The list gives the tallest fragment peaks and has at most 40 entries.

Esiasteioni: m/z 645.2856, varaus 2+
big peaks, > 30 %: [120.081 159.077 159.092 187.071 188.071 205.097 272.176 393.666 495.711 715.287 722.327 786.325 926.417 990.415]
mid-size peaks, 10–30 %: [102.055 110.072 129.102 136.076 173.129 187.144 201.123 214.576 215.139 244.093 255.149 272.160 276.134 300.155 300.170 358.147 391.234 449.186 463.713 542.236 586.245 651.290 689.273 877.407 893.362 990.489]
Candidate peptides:
1) DAIPGFM[Oxidation]HEAW - 0.99
Modified residues: oxidation on M7
Chemical formula: C59H80N14O17S
Calculated monoisotopic mass: 1288.5547 Da
Error: +1.5 ppm
Cleavages seen: 7 of 10
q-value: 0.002
Neutral mass: 1288.557 Da
Termini: one end was not made by the enzyme
Annotated peaks: E immonium = 102.055 | H immonium = 110.072 | F immonium = 120.081 | a2 = 159.077 | W immonium = 159.092 | b2 = 187.071 | y1 = 205.097 | a3 = 272.160 | y2 = 276.134 | b3 = 300.155 | internal PGFM[Oxidation] = 449.186 | y8-CH4SO(2+) = 463.713 | y8(2+) = 495.711 | y4 = 542.236 | internal PGFM[Oxidation]H = 586.245 | y5 = 689.273 | internal PGFM[Oxidation]HE = 715.287 | y7 = 893.362 | y8-CH4SO = 926.417 | y8 = 990.415

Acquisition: Organism: Legionella pneumophila. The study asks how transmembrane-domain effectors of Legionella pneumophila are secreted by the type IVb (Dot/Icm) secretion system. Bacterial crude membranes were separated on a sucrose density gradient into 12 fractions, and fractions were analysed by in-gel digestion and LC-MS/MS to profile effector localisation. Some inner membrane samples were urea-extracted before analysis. Digest: trypsin. Acquired on Q Exactive with HCD.